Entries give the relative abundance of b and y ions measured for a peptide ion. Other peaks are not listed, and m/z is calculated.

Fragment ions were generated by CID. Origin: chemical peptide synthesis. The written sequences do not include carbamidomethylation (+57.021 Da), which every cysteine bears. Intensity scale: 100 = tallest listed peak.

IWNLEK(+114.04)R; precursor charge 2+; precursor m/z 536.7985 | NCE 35
(175.119, 3) y1
(300.171, 35) b2
(387.217, 2) y5^2
(414.214, 19) b3
(417.257, 19) y2
(480.257, 44) y6^2
(527.298, 8) b4
(546.299, 29) y3
(656.340, 6) b5
(659.383, 26) y4
(773.426, 100) y5
(898.478, 5) b6
(959.506, 4) y6

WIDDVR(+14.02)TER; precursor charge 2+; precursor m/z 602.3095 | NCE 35
(175.119, 5) y1
(288.167, 1) y4^2
(300.171, 6) b2
(304.162, 3) y2
(337.701, 100) y5^2
(395.214, 46) y6^2
(400.208, 2) b6^2
(405.209, 9) y3
(415.198, 3) b3
(452.728, 16) y7^2
(509.270, 13) y8^2
(515.254, 3) b8^2
(530.225, 9) b4
(575.326, 6) y4
(674.394, 14) y5
(789.421, 3) y6
(799.410, 3) b6
(900.457, 7) b7
(904.448, 6) y7
(1029.500, 23) b8

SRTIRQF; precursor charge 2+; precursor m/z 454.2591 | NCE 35
(166.086, 22) y1
(244.140, 11) b2
(294.145, 11) y2
(307.690, 38) b5^2
(345.188, 8) b3
(371.720, 100) b6^2
(410.743, 5) y6^2
(450.246, 5) y3
(458.272, 5) b4
(563.330, 11) y4
(614.373, 59) b5
(664.378, 38) y5
(742.432, 19) b6

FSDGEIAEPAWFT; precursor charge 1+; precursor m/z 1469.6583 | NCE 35
(453.213, 2) y3
(536.199, 1) b5
(621.303, 61) y5
(649.283, 4) b6
(720.320, 2) b7
(750.346, 11) y6
(821.383, 9) y7
(849.362, 33) b8
(934.467, 3) y8
(946.415, 2) b9
(1017.452, 21) b10
(1120.531, 3) y10
(1203.532, 77) b11
(1235.558, 2) y11
(1322.590, 11) y12
(1350.600, 100) b12

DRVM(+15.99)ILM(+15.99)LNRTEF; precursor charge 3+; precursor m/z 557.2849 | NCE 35
(166.086, 5) y1
(186.106, 1) b3^2
(259.623, 2) b4^2
(276.642, 2) y4^2
(295.129, 7) y2
(316.165, 4) b5^2
(333.664, 3) y5^2
(371.204, 2) b3
(372.707, 8) b6^2
(390.206, 5) y6^2
(396.177, 4) y3
(446.225, 15) b7^2
(463.724, 15) y7^2
(502.767, 28) b8^2
(518.239, 10) b4
(520.266, 23) y8^2
(576.808, 3) y9^2
(631.323, 12) b5
(637.839, 18) b10^2
(650.325, 2) y10^2
(666.321, 11) y5
(688.363, 22) b11^2
(699.860, 4) y11^2
(744.407, 11) b6
(752.884, 100) b12^2
(777.910, 2) y12^2
(779.405, 11) y6
(891.443, 4) b7
(926.440, 14) y7

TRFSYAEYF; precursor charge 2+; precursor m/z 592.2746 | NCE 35
(258.156, 4) b2
(329.150, 48) y2
(363.682, 2) b6^2
(405.224, 2) b3
(428.203, 4) b7^2
(458.192, 7) y3
(492.257, 6) b4
(509.735, 100) b8^2
(529.229, 7) y4
(655.320, 11) b5
(692.293, 3) y5
(726.357, 17) b6
(779.325, 2) y6
(855.400, 75) b7
(926.393, 6) y7
(1018.463, 59) b8

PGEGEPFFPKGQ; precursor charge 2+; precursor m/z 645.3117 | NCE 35
(204.098, 2) y2
(284.124, 13) b3
(332.193, 4) y3
(341.146, 6) b4
(410.721, 6) y7^2
(429.246, 63) y4
(470.188, 55) b5
(475.243, 1) y8^2
(543.766, 2) b10^2
(567.241, 4) b6
(568.275, 4) y10^2
(572.277, 7) b11^2
(576.314, 15) y5
(596.785, 6) y11^2
(714.309, 10) b7
(723.382, 3) y6
(820.435, 100) y7
(861.378, 37) b8
(949.478, 2) y8
(958.430, 2) b9
(1006.499, 6) y9
(1086.526, 7) b10
(1135.542, 3) y10
(1143.547, 3) b11
(1192.563, 2) y11

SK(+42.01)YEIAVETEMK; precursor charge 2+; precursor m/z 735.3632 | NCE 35
(258.145, 22) b2
(278.153, 6) y2
(404.199, 1) y7^2
(407.196, 4) y3
(417.224, 1) b7^2
(421.208, 26) b3
(481.745, 2) b8^2
(508.244, 21) y4
(532.269, 7) b9^2
(550.251, 19) b4
(596.790, 2) b10^2
(606.794, 3) y10^2
(637.286, 39) y5
(662.310, 2) b11^2
(663.335, 22) b5
(691.847, 6) y11^2
(807.392, 64) y7
(833.440, 23) b7
(920.476, 31) y8
(962.483, 14) b8
(1049.518, 46) y9
(1063.531, 5) b9
(1192.573, 3) b10
(1212.582, 100) y10
(1323.614, 7) b11

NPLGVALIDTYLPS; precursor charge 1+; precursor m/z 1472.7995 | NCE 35
(665.398, 4) b7
(778.482, 7) b8
(893.509, 3) b9
(994.557, 6) b10
(1157.620, 23) b11
(1270.704, 100) b12
(1367.757, 7) b13

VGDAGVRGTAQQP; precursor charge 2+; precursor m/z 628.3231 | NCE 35
(244.129, 2) y2
(272.124, 22) b3
(328.180, 2) b7^2
(343.161, 7) b4
(372.188, 3) y3
(400.183, 25) b5
(442.733, 3) b10^2
(443.225, 2) y4
(457.246, 1) y9^2
(492.765, 10) y10^2
(499.251, 37) b6
(506.762, 3) b11^2
(544.273, 2) y5
(550.278, 10) y11^2
(578.789, 5) y12^2
(601.294, 3) y6
(712.374, 2) b8
(757.395, 100) y7
(813.421, 1) b9
(856.464, 22) y8
(913.485, 19) y9
(984.522, 16) y10
(1099.549, 1) y11